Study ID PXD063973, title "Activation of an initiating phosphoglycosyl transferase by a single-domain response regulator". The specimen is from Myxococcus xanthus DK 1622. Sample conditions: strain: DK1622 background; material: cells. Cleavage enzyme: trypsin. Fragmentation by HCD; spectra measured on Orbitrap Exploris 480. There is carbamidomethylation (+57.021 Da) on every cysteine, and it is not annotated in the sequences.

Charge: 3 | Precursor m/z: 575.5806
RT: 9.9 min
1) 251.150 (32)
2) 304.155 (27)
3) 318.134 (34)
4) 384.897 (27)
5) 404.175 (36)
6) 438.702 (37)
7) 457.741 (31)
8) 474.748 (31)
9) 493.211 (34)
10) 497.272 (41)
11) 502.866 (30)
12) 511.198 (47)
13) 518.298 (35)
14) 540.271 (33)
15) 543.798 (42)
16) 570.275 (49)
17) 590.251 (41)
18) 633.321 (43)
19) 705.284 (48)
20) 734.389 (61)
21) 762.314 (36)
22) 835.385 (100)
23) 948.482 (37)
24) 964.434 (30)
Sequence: RCSWDGQSDDATQAK (confidence 0.90)
Explained intensity: 31%
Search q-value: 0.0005
Organism: Myxococcus xanthus
Measured neutral mass: 1723.720 Da
Order taken from the database: R1-S3, G6-Q7, S8-D9, A11-K15
Peak annotations: 404.175 b3 | 518.298 y5 | 590.251 b4 | 633.321 y6 | 705.284 b5 | 835.385 y8